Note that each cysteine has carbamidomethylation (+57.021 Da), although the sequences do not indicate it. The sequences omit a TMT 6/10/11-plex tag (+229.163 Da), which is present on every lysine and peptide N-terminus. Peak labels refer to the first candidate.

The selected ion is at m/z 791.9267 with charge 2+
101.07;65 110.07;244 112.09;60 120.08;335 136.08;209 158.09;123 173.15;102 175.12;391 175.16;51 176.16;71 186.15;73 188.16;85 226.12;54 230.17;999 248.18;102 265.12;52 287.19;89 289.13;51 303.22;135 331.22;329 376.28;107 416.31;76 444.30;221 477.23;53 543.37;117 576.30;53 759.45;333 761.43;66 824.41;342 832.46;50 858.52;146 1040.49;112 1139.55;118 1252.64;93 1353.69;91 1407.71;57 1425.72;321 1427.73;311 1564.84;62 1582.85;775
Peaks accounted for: 175.12 [y1] | 824.41 [y7] | 1040.49 [y9] | 1139.55 [y10] | 1252.64 [y11] | 331.22 [b1] | 444.30 [b2] | 543.37 [b3] | 759.45 [b5] | 858.52 [b6] | 158.09 [y1-NH3] | 289.13 [y2-NH3] | 303.22 [a1] | 416.31 [a2] | 1582.85 [prec] | 101.07 [immonium Q] | 112.09 [immonium R-NH3] | 120.08 [immonium F] | 230.17 [tag ion]
Match: TIVTDVFQGSMR (prob. 0.99)
Molecular formula: C66[13C]4H116N17[15N]O21S | Calculated mass: 1581.8388 Da | Precursor error: +0.0 ppm | Share of listed intensity explained: 68% | Source protein: Ubiquitin carboxyl-terminal hydrolase 39 (USP39, Q53GS9) | Position in protein: 343-354 | Taxon: Homo sapiens

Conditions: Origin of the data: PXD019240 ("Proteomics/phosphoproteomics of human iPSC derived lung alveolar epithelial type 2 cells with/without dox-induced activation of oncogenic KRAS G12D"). The sample analysed here came from Homo sapiens. Experimental condition: strain: iPSC line with NKX2-1 GFP and SFTPC tdTomato reporters; material: iPSC-derived alveolar epithelial type 2 cells; genotype: doxycycline-inducible KRAS G12D in AAVS1; extract: whole proteome; tmt mix: doxycycline vs vehicle. The peptides come from proteins digested with trypsin. What were the spectra measured on? Q Exactive HF-X. Where isotope peaks gave a fragment's charge, it was converted to its singly charged m/z.